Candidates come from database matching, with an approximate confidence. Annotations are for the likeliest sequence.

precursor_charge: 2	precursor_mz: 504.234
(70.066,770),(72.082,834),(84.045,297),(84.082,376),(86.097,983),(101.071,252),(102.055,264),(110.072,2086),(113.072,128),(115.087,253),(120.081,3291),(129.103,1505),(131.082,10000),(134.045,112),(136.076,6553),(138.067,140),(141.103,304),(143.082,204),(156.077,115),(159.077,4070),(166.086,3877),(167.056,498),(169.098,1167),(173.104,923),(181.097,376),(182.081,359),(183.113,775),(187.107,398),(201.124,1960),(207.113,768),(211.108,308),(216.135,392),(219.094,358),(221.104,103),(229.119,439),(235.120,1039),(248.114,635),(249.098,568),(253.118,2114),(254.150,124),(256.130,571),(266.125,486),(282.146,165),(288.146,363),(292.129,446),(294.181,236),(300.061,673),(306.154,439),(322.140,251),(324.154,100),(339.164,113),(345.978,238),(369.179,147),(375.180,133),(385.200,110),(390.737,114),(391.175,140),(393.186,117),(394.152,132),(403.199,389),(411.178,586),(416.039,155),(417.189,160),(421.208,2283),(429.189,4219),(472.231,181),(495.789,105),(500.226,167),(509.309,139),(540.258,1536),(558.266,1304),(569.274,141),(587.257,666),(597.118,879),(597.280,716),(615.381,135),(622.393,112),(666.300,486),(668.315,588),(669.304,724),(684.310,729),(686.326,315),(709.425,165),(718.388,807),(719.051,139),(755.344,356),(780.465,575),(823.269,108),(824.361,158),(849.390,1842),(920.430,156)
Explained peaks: 70.066 immonium P; 84.045 immonium Q-NH3; 101.071 immonium Q; 110.072 immonium H; 120.081 immonium F; 131.082 a2; 136.076 immonium Y; 141.103 int. PA-CO; 159.077 b2; 166.086 y1; 169.098 int. PA; 235.120 int. HP; 253.118 y2; 256.130 int. PAS; 266.125 int. QH; 292.129 int. YQ; 306.154 int. HPA; 322.140 b3; 324.154 y3; 393.186 int. HPAS; 403.199 y4-H2O; 421.208 y4; 429.189 int. YQH; 500.226 int. AYQH; 540.258 y5-H2O; 558.266 y5; 587.257 b5; 666.300 b6-H2O; 668.315 y6-H2O; 669.304 y6-NH3; 684.310 b6; 686.326 y6; 755.344 b7; 824.361 b8-H2O; 849.390 y7; 920.430 y8
Peptide call: SAYQHPASF (99%)
Monoisotopic mass: 1006.4508 Da; Share of listed intensity explained: 72%; Cleavages seen: 8 of 8; Taxon: Homo sapiens; Stretches of unproven order: none

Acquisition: The sample originates from Homo sapiens. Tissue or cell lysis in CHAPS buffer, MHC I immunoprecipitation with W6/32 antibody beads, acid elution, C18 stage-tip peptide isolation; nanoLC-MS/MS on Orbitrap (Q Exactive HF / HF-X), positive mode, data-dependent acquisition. Sample conditions: extract: MHC class I immunoprecipitated peptides. Protease treatment was omitted before the peptides were measured.